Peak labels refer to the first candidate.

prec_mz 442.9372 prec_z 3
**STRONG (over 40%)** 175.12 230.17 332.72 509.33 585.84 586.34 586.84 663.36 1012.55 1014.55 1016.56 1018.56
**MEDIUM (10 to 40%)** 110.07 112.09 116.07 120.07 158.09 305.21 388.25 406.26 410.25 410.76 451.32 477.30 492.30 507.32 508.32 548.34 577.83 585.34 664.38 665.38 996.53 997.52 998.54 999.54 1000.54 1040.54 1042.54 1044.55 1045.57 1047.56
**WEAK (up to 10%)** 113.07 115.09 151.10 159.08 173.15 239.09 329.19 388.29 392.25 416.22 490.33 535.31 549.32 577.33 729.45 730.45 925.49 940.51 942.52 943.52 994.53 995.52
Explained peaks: {"y_1": 175.12, "y_3++": 332.72, "b_1": 406.26, "b_2": 477.30, "b_3": 548.34, "b_4": 663.36, "y_1-NH3": 158.09, "immonium R-NH3": 112.09, "cleaved tag": 305.21}
Peptide call: (tmtpro)-TAADGK(tmtpro)R
Reliability: fairly confident
Calculated monoisotopic mass: 1325.7912 Da | Precursor error: -1.1 ppm | Matched intensity: 25% | Cleavages seen: 5 of 6 | Protein match: FH1/FH2 domain-containing protein 3 (FHOD3, Q2V2M9) | Protein positions: 949-955 | Measured neutral mass: 1325.790 Da | Stretches of unproven order: G5-K6

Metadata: Sample: Homo sapiens. Digest: trypsin. Fragment spectra were generated by HCD and measured on Orbitrap Exploris 480.